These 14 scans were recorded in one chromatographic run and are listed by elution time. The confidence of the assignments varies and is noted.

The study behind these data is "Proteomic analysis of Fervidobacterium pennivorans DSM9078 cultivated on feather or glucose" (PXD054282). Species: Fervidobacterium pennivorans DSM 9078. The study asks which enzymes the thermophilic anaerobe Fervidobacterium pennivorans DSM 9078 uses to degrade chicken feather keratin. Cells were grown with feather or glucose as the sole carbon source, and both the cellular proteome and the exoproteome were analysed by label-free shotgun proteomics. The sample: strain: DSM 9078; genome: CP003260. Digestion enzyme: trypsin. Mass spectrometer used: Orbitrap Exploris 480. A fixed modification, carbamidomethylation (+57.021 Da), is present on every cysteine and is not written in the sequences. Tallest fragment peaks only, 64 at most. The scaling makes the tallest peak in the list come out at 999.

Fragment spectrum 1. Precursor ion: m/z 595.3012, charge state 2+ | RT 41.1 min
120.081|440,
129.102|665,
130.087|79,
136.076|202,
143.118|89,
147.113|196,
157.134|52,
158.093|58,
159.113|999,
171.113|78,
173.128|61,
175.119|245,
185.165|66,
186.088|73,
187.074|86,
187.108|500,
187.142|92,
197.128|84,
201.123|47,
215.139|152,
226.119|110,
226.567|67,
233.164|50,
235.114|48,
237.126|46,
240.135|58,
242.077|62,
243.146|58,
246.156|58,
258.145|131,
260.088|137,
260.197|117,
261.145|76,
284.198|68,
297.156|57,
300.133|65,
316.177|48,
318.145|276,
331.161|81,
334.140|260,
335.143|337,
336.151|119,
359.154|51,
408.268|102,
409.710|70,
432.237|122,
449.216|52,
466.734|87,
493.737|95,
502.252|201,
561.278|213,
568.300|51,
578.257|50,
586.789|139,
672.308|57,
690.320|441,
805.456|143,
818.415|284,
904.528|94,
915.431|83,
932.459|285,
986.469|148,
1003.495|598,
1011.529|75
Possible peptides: {"SVANKEEWAR": "very high"}
Bond coverage: 8 of 9 | From protein: Hydrogenase, Fe-only (Ferpe_0862, H9UBT3) | Precursor neutral mass: 1188.588 Da
Interpreted peaks: [(159.113, "a2"), (1003.495, "y8"), (187.108, "b2"), (690.320, "y5"), (932.459, "y7"), (818.415, "y6"), (175.119, "y1"), (561.278, "y4"), (502.252, "y8++"), (986.469, "y8-NH3"), (586.789, "p-NH3++"), (258.145, "b3"), (432.237, "y3"), (493.737, "y8-NH3++"), (143.118, "internal VA-CO"), (466.734, "y7++"), (915.431, "y7-NH3"), (171.113, "internal VA"), (186.088, "internal AN"), (409.710, "y6++"), (243.146, "internal NK"), (246.156, "y2"), (158.093, "y1-NH3"), (240.135, "b3-H2O"), (672.308, "y5-H2O")]

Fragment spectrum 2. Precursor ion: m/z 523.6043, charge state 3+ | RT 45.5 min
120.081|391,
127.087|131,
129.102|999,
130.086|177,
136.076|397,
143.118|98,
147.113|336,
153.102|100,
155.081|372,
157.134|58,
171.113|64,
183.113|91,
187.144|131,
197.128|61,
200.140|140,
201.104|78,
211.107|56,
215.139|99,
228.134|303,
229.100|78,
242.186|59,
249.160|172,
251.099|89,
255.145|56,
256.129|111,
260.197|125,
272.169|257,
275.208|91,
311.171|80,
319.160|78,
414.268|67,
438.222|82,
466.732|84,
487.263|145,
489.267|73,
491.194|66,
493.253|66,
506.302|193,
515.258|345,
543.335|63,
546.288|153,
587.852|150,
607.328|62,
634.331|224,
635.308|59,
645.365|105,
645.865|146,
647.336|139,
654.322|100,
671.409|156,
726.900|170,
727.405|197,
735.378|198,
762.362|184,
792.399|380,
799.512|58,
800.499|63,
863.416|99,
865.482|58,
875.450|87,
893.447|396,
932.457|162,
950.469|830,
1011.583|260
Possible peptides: {"FKAIM[Oxidation]VTDTGGLGDK": "very high"}
Bond coverage: 8 of 14 | From protein: ABC-type transport system, periplasmic component/surface lipoprotein (Ferpe_0004, H9U9H4) | Precursor neutral mass: 1567.791 Da
Interpreted peaks: [(129.102, "y1-H2O"), (120.081, "Imm-F"), (147.113, "y1"), (762.362, "y8"), (130.086, "y1-NH3"), (546.288, "y6"), (647.336, "y7"), (863.416, "y9"), (319.160, "y3"), (489.267, "y5"), (607.328, "b5")]

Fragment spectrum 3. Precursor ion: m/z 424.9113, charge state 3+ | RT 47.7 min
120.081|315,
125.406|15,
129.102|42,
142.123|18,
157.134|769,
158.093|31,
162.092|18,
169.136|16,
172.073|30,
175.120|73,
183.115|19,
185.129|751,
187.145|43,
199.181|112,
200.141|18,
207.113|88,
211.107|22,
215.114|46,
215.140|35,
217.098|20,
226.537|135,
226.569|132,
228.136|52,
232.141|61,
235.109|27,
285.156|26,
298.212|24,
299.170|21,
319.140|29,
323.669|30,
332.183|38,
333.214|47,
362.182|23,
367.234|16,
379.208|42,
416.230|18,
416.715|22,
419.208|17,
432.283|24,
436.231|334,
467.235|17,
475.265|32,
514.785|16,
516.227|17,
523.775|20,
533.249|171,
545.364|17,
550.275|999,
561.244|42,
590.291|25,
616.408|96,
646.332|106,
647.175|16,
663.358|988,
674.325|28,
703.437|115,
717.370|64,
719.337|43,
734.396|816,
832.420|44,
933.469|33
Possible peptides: {"LILTLEDGKDR": "high"}
Bond coverage: 7 of 10 | From protein: Glutaredoxin-like domain protein (Ferpe_1186, H9UCN6) | Precursor neutral mass: 1271.712 Da
Interpreted peaks: [(199.181, "a2"), (175.120, "y1"), (832.420, "y7"), (719.337, "y6"), (933.469, "y8"), (475.265, "y4"), (158.093, "y1-NH3"), (590.291, "y5"), (416.715, "y7++"), (523.775, "y9++"), (467.235, "y8++")]

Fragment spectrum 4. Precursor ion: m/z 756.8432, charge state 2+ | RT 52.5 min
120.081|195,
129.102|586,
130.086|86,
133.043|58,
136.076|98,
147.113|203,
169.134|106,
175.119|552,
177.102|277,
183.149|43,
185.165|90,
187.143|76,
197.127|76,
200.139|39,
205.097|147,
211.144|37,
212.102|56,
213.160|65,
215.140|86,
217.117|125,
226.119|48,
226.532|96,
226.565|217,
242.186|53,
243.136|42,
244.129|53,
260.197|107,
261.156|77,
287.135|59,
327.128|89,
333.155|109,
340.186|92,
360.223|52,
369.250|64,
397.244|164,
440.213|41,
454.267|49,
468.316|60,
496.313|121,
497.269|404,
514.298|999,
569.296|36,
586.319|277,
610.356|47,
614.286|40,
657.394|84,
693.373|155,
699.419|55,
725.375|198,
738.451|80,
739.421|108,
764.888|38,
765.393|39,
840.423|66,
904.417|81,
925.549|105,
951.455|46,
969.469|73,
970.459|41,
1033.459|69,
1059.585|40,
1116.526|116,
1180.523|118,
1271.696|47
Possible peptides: {"GFQFEM[Oxidation]GNPNDIK": "very high"}
Bond coverage: 7 of 12 | From protein: Beta-glucosidase/6-phospho-beta-glucosidase/beta-galactosidase (Ferpe_1843, H9UEF1) | Precursor neutral mass: 1511.672 Da
Interpreted peaks: [(129.102, "y1-H2O"), (177.102, "a2"), (586.319, "y5"), (147.113, "y1"), (120.081, "Imm-F"), (205.097, "b2"), (1180.523, "y10"), (1116.526, "y10-CH4SO"), (333.155, "b3"), (260.197, "y2"), (327.128, "internal PND"), (130.086, "y1-NH3"), (904.417, "y8"), (1033.459, "y9"), (840.423, "y8-CH4SO"), (242.186, "y2-H2O"), (440.213, "internal PNDI"), (569.296, "y5-NH3")]

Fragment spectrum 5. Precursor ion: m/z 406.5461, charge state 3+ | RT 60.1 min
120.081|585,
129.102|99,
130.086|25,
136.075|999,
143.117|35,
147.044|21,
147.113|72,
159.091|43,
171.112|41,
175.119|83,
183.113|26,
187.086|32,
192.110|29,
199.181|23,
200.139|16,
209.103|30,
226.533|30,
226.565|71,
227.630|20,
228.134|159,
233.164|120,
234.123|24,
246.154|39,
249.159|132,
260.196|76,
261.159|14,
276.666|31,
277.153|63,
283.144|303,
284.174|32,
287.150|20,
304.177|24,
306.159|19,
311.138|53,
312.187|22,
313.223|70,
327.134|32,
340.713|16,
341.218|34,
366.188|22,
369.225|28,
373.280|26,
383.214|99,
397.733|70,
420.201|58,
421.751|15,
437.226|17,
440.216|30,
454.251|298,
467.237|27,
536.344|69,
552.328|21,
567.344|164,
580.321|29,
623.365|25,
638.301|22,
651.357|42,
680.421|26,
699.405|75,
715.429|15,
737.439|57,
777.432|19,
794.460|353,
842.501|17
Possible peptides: {"FRYLAFNMR": "high"}
Bond coverage: 7 of 8 | From protein: ABC-type dipeptide transport system, periplasmic component (Ferpe_1462, H9UDD8) | Precursor neutral mass: 1216.616 Da
Interpreted peaks: [(136.075, "Imm-Y"), (120.081, "Imm-F"), (175.119, "y1"), (420.201, "y3"), (651.357, "b5"), (580.321, "b4"), (467.237, "b3"), (623.365, "a5"), (304.177, "b2"), (234.123, "b3++"), (638.301, "y5"), (552.328, "a4"), (287.150, "b2-NH3"), (306.159, "y2")]

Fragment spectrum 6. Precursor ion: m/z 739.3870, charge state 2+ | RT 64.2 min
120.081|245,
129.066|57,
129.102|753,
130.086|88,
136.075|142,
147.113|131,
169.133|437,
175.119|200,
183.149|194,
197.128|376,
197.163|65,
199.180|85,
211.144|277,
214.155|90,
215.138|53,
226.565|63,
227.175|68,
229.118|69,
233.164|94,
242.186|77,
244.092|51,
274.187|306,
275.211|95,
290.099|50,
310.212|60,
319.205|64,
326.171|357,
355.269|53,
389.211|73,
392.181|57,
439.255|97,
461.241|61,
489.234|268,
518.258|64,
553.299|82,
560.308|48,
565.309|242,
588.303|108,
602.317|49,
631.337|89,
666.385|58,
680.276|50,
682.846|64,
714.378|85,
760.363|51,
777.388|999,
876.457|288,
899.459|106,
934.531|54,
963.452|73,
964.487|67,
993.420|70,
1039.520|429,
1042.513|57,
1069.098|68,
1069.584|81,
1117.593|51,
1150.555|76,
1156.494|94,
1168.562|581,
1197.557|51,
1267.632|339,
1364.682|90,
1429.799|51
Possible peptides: {"IPVEYVPDQYVR": "very high"}
Bond coverage: 9 of 11 | From protein: ABC-type dipeptide transport system, periplasmic component (Ferpe_1837, H9UEE5) | Precursor neutral mass: 1476.759 Da
Interpreted peaks: [(777.388, "y6"), (1168.562, "y9"), (169.133, "internal PV-CO"), (1039.520, "y8"), (197.128, "internal PV"), (326.171, "internal PVE"), (1267.632, "y10"), (274.187, "y2"), (876.457, "y7"), (211.144, "b2"), (489.234, "internal PVEY"), (565.309, "y4"), (175.119, "y1"), (183.149, "a2"), (136.075, "Imm-Y"), (588.303, "internal PVEYV"), (439.255, "b4"), (1364.682, "y11"), (1150.555, "y9-H2O"), (229.118, "internal VE"), (682.846, "y11++"), (310.212, "b3"), (392.181, "internal VEY"), (760.363, "y6-NH3"), (244.092, "internal DQ"), (602.317, "b5")]

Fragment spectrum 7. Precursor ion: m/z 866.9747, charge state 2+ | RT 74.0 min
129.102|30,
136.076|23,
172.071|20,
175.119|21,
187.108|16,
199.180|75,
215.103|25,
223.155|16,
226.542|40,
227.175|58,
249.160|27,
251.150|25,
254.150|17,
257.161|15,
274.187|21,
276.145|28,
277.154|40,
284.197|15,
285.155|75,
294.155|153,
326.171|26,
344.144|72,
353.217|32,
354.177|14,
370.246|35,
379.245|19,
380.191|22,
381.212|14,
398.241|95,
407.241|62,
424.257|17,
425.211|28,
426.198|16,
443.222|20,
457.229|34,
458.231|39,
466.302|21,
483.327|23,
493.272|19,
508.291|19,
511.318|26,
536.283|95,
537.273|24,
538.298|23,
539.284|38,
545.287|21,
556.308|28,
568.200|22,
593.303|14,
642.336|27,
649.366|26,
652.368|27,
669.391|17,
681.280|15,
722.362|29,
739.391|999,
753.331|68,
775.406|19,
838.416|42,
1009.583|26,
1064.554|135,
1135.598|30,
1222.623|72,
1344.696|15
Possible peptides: {"IIGNISAPIDPPPICR": "very high"}
Bond coverage: 10 of 15 | From protein: Oligopeptide/dipeptide ABC transporter, ATP-binding protein (Ferpe_1458, H9UDD4) | Precursor neutral mass: 1731.935 Da
Interpreted peaks: [(739.391, "y6"), (1064.554, "y9"), (398.241, "b4"), (285.155, "internal IGN"), (199.180, "a2"), (1222.623, "y11"), (227.175, "b2"), (370.246, "a4"), (1135.598, "y10"), (722.362, "y6-NH3"), (652.368, "b7-NH3"), (642.336, "y5"), (326.171, "internal PID"), (511.318, "b5"), (483.327, "a5"), (175.119, "y1"), (545.287, "y4"), (172.071, "internal GN"), (669.391, "b7"), (284.197, "b3"), (381.212, "b4-NH3")]

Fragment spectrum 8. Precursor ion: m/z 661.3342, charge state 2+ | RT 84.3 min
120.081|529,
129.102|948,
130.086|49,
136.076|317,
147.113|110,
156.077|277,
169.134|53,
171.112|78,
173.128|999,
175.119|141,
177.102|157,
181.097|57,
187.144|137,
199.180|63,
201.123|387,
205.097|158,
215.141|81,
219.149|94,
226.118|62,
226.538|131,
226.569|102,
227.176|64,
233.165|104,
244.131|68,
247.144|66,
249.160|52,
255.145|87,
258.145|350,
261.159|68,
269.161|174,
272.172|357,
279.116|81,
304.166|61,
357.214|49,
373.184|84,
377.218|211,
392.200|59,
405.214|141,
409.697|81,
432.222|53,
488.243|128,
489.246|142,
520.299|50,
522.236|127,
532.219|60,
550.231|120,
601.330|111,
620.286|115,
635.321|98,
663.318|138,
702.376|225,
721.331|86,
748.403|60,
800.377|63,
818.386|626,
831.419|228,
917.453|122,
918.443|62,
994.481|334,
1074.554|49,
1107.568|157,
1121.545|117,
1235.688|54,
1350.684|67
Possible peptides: {"SIGFVPTMGYLH": "very high"}
Bond coverage: 10 of 11 | From protein: Pantothenate synthetase (panC, H9UED8) | Precursor neutral mass: 1320.654 Da
Interpreted peaks: [(173.128, "a2"), (818.386, "y7"), (120.081, "Imm-F"), (201.123, "b2"), (258.145, "b3"), (136.076, "Imm-Y"), (156.077, "y1"), (702.376, "b7"), (377.218, "a4"), (269.161, "y2"), (205.097, "internal GF"), (177.102, "internal GF-CO"), (489.246, "y4"), (405.214, "b4"), (663.318, "internal PTMGYL"), (917.453, "y8"), (550.231, "internal PTMGY"), (1121.545, "y10"), (620.286, "y5"), (601.330, "b6"), (219.149, "internal FV-CO"), (721.331, "y6"), (409.697, "y7++"), (171.112, "internal IG"), (247.144, "internal FV"), (800.377, "y7-H2O"), (304.166, "internal GFV"), (432.222, "y3")]

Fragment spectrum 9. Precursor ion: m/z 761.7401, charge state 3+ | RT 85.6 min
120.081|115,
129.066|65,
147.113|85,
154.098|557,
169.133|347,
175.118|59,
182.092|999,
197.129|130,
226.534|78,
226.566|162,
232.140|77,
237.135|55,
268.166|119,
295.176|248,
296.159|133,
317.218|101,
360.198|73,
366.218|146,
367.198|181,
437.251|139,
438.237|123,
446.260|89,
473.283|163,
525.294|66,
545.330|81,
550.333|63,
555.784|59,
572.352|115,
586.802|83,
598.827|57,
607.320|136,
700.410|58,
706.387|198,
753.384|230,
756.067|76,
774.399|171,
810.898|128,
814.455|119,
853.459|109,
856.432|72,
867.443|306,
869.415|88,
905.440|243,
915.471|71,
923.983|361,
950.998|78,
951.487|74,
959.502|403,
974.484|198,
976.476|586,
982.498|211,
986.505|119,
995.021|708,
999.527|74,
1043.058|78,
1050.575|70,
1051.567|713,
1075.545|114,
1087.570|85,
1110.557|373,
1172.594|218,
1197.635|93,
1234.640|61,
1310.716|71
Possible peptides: no confident match
Precursor neutral mass: 2282.198 Da

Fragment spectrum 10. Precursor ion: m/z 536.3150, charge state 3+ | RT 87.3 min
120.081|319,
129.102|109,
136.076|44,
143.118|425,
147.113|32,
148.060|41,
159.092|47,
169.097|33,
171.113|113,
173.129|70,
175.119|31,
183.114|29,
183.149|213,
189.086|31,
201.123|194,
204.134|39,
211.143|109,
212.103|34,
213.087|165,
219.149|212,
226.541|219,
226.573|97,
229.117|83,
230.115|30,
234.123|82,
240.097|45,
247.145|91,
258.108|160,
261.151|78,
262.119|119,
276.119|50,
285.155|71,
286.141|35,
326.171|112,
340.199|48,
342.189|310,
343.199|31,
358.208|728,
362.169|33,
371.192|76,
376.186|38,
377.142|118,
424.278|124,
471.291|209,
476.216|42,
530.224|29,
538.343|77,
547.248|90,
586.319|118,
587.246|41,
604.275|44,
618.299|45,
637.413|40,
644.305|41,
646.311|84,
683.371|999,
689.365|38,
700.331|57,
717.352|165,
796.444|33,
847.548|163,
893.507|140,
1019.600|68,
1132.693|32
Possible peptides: {"FVEVIGDPLVHLIR": "high"}
Bond coverage: 8 of 13 | From protein: Chemotaxis protein CheA (Ferpe_0477, H9UAS3) | Precursor neutral mass: 1605.923 Da
Interpreted peaks: [(120.081, "Imm-F"), (219.149, "a2"), (847.548, "y7"), (424.278, "y7++"), (247.145, "b2"), (538.343, "y4"), (1019.600, "y9"), (637.413, "y5"), (376.186, "b3"), (1132.693, "y10"), (175.119, "y1")]

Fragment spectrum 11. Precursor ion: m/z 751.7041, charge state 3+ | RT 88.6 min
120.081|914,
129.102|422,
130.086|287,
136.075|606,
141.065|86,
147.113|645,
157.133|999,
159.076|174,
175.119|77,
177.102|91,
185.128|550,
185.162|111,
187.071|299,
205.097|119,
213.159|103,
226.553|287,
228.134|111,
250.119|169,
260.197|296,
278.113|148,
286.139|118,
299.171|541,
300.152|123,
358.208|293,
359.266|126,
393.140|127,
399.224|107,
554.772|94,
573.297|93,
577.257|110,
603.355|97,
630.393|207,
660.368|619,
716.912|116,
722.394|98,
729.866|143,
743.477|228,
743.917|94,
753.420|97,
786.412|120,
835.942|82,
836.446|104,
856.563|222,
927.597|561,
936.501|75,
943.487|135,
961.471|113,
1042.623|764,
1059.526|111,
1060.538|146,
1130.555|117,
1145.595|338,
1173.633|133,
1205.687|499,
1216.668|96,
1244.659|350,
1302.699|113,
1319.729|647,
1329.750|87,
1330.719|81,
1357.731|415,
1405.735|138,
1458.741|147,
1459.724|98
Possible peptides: {"FGYGSQAHPSFVIDLFEPNK": "low"}
Precursor neutral mass: 2252.090 Da
Interpreted peaks: [(120.081, "Imm-F"), (147.113, "y1"), (136.075, "Imm-Y"), (129.102, "y1-H2O"), (358.208, "y3"), (130.086, "y1-NH3"), (278.113, "internal GYG"), (1405.735, "y12"), (205.097, "b2"), (177.102, "a2")]

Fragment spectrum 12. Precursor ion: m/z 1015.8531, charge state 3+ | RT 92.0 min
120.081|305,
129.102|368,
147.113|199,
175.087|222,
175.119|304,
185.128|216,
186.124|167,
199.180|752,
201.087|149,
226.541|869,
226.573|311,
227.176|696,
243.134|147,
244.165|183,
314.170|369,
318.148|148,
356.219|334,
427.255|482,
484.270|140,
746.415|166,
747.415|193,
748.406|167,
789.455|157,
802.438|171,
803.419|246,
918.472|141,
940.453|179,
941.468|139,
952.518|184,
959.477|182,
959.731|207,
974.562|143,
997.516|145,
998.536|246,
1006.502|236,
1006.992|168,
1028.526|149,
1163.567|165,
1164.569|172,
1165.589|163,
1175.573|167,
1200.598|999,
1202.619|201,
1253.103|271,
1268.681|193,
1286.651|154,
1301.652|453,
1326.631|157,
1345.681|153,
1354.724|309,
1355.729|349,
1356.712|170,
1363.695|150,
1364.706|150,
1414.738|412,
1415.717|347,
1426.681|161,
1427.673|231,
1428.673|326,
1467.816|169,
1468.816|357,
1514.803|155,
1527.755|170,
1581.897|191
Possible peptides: {"ILEALGVDFIDESEVLTPADDKYHINK with an M+1 precursor": "high"}
Bond coverage: 8 of 26 | From protein: Pyridoxal 5'-phosphate synthase subunit PdxS (pdxS, H9UEX8) | Precursor neutral mass: 3044.537 Da (M+1 peak)
Interpreted peaks: [(1200.598, "y10"), (199.180, "a2"), (227.176, "b2"), (427.255, "b4"), (1301.652, "y11"), (1414.738, "y12"), (314.170, "internal LEA"), (129.102, "y1-H2O"), (356.219, "b3"), (120.081, "Imm-F"), (1253.103, "y22++"), (147.113, "y1"), (748.406, "y13-H2O++")]

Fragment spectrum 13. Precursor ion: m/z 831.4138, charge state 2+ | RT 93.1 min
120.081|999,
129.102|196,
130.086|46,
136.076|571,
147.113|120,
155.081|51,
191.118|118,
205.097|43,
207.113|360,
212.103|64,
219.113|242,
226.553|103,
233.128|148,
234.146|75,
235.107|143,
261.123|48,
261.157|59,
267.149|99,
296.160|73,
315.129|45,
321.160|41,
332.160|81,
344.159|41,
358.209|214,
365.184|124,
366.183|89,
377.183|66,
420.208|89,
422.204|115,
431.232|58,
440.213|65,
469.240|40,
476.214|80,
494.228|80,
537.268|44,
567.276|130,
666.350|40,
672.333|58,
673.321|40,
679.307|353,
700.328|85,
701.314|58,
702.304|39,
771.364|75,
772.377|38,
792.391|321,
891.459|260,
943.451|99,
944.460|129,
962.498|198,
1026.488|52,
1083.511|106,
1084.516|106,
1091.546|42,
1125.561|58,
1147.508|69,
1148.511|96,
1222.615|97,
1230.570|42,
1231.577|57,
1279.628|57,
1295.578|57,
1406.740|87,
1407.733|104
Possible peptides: {"IIGM[Oxidation]GPEPEKGFENK": "low"}
Precursor neutral mass: 1660.813 Da
Interpreted peaks: [(120.081, "Imm-F"), (129.102, "y1-H2O"), (147.113, "y1"), (261.157, "y2"), (431.232, "b4"), (1125.561, "b11"), (130.086, "y1-NH3"), (537.268, "y4")]

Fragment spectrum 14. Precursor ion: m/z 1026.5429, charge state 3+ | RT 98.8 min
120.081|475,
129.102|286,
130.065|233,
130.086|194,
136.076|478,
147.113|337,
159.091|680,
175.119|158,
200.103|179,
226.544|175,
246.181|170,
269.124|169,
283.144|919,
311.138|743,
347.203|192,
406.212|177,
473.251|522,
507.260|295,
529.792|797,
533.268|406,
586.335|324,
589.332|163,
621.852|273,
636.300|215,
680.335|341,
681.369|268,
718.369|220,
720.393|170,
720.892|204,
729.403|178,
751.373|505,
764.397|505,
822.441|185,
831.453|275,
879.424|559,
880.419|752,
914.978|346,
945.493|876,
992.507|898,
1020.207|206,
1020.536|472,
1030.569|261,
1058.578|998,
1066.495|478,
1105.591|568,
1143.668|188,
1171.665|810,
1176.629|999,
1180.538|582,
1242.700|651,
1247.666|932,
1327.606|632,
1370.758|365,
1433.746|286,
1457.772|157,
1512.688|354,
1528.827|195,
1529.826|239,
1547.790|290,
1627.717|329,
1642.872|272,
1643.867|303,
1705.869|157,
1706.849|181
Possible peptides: {"RPYGPFLNIIAQSANWAAILDKETCVK with an M+2 precursor": "very high"}
Bond coverage: 21 of 26 | From protein: ABC-type dipeptide transport system, periplasmic component (Ferpe_0761, H9UBI5) | Precursor neutral mass: 3076.607 Da (M+2 peak)
Interpreted peaks: [(1176.629, "y10"), (1058.578, "b9"), (1247.666, "y11"), (992.507, "y8"), (945.493, "b8"), (1171.665, "b10"), (529.792, "b9++"), (159.091, "Imm-W"), (1242.700, "b11"), (1105.591, "y9"), (879.424, "y7"), (473.251, "b8++"), (764.397, "y6"), (136.076, "Imm-Y"), (120.081, "Imm-F"), (1020.536, "p-NH3+++ isotope"), (1370.758, "b12"), (914.978, "b16++"), (147.113, "y1"), (586.335, "b10++"), (1643.867, "b15 isotope"), (507.260, "y4"), (1547.790, "y13"), (129.102, "y1-H2O"), (1433.746, "y12"), (831.453, "b7"), (621.852, "b11++"), (1642.872, "b15"), (1529.826, "b14 isotope"), (718.369, "b6"), (636.300, "y5"), (1020.207, "p-NH3+++"), (720.892, "b13-NH3++"), (1528.827, "b14"), (130.086, "y1-NH3"), (1143.668, "a10"), (200.103, "internal AQ"), (729.403, "b13++"), (406.212, "y3"), (720.393, "b13-H2O++"), (246.181, "y2"), (1705.869, "y15")]